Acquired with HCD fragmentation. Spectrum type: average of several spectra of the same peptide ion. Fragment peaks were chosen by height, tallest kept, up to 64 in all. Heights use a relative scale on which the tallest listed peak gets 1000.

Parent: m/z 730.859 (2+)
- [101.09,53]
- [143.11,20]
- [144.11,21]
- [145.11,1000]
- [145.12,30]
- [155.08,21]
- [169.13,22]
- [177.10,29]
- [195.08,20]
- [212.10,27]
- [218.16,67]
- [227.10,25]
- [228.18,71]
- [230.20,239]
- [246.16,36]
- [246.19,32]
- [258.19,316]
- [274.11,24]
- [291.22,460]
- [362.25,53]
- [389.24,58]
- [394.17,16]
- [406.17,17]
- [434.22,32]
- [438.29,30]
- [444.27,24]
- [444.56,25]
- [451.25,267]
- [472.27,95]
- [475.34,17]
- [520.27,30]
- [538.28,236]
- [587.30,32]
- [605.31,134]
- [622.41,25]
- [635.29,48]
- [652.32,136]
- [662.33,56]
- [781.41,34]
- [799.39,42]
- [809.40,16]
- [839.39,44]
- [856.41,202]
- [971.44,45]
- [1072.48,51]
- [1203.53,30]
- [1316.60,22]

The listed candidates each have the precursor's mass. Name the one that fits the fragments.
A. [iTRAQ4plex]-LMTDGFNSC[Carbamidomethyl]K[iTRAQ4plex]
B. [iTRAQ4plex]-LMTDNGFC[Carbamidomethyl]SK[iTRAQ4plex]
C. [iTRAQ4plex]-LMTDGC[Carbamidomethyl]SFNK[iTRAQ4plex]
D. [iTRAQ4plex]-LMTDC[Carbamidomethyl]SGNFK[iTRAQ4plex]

Which one? A, [iTRAQ4plex]-LMTDGFNSC[Carbamidomethyl]K[iTRAQ4plex]. Looking at matched b and y ions, we get 14 for A, 9 for B, 10 for C and 9 for D.

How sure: very high, 99%
Explained peaks:
ion	m/z
cleaved tag	145.11
a1	230.20
b1	258.19
int TDG	274.11
y1	291.22
b2	389.24
int GFNS	406.17
y2-NH3	434.22
y2	451.25
b3-H2O	472.27
y3-H2O	520.27
y3	538.28
b4-H2O	587.30
b4	605.31
y4-NH3	635.29
y4	652.32
b5	662.33
a6	781.41
y5	799.39
b6	809.40
y6-NH3	839.39
y6	856.41
y7	971.44
y8	1072.48
y9	1203.53